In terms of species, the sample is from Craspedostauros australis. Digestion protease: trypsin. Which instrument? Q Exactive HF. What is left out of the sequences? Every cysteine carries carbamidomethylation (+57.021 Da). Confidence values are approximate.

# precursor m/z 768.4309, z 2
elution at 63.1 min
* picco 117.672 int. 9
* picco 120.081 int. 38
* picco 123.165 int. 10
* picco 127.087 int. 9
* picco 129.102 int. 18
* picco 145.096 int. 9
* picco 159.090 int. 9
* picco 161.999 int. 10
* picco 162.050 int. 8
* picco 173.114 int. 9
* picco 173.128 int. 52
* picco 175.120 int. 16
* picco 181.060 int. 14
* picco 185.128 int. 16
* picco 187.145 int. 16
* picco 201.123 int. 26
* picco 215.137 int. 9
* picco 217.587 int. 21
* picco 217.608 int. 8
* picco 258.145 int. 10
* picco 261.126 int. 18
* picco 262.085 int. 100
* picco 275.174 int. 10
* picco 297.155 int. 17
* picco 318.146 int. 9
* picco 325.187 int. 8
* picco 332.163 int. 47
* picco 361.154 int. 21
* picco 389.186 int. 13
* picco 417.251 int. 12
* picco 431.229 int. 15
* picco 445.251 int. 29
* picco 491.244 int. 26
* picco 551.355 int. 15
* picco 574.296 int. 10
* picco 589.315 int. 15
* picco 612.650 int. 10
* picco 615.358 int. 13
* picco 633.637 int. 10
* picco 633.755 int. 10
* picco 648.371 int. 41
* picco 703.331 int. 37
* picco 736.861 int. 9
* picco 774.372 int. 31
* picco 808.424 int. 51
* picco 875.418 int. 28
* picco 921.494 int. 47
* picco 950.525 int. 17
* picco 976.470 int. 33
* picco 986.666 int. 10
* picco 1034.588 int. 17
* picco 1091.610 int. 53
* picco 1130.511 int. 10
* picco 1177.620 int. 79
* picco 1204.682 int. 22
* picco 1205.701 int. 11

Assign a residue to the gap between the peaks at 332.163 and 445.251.
Gap: 113.088 | Match: leucine or isoleucine (L/I) | Residue mass: 113.084

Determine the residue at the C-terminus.
That is lysine (K).

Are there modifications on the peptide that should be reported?
Reportable modification: yes; oxidation on M3.

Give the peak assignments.
275.174 y2+; 491.244 y4+; 808.424 y7+; 921.494 y8+; 1034.588 y9+; 1091.610 y10+; 1204.682 y11+; 185.128 b2+; 332.163 b3+; 445.251 b4+; 615.358 b6+; 129.102 y1-H2O+; 258.145 y2-NH3+; 551.355 b6-CH4SO+; 417.251 a4+; 318.146 internal M[Oxidation]IG; 389.186 internal AM[Oxidation]IG; 431.229 internal M[Oxidation]IGI; 120.081 immonium F

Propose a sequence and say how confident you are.
- LAM[Oxidation]IGIIGFLSEQK 0.99

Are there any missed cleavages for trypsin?
No missed cleavages.

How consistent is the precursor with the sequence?
Calculation gives m/z 768.4287, hence an error of +2.8 ppm.

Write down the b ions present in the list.
b2, b3, b4 and b6.